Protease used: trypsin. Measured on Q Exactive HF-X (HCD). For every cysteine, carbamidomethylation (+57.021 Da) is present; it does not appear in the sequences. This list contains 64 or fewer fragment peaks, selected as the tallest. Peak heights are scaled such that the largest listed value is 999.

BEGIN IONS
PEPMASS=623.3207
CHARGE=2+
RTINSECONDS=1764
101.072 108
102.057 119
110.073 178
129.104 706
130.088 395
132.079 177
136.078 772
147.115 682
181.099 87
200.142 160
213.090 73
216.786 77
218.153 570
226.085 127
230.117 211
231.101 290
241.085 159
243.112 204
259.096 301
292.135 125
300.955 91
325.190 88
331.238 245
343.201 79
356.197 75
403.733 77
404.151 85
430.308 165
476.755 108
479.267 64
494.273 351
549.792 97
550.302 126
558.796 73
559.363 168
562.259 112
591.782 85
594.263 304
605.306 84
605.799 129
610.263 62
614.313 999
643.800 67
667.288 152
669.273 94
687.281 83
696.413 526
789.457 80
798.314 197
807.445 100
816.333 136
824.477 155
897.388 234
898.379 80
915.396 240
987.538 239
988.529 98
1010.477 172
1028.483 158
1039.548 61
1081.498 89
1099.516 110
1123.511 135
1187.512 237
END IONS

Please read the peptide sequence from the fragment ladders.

Precursor m/z 623.3207, charge 2+, neutral mass 1244.627 Da.

y-ion series, C-terminus onward, starting at 19.018 (water plus a proton):
y1 147.115: +128.097 = K
y2 218.153: +71.038 = A
y3 331.238: +113.085 = L/I
y4 430.308: +99.070 = V
y6 696.413: +266.105 = a gap consistent with E + H
y7 824.477: +128.064 = Q
y8 987.538: +163.061 = Y
Whole peptide (MH+) minus the last y ion: 258.10 = a mass that would fit E + E

For the b series, read from the N-terminus and start from a proton (1.007):
b2 259.096: +258.089 = a mass that would fit E + E
b? 687.281: +428.185 = residues left unassigned
b? 816.333: +129.052 = E
b? 915.396: +99.063 = V
b? 1028.483: +113.087 = L/I
b? 1099.516: +71.033 = A
Taking water and the last b ion from MH+ leaves 128.11 = K

Given the precursor mass, the b ion at 687.281 and the y ion at 696.413 break bonds that are 137.05 apart: H

Putting the steps together: [258.089 Da]YQHEVLAK. This is not a full sequence. Read L as L or I.

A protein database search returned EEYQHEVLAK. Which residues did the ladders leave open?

258.089: EE, 258.085 by calculation
The peptide's calculated mass is 1244.604 Da.

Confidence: 99%
Peaks accounted for: prec-H2O²⁺ 614.313, immonium Y 136.078, y1-H2O 129.104, y1 147.115, y2 218.153, y6 696.413, y1-NH3 130.088, y8²⁺ 494.273, b2 259.096, a2 231.101, y3 331.238, b7 915.396, y8 987.538, b7-H2O 897.388, b6-H2O 798.314, immonium H 110.073, b8-H2O 1010.477, y4 430.308, y2-H2O 200.142, b2-H2O 241.085, b8 1028.483, y7 824.477, b6 816.333, internal YQ 292.135, a1 102.057, b9 1099.516, immonium Q 101.072, y7-NH3 807.445, y9-H2O²⁺ 549.792, b5-H2O 669.273, b3-H2O 404.151, b5 687.281, y7-H2O²⁺ 403.733, y9²⁺ 558.796, internal HEVL 479.267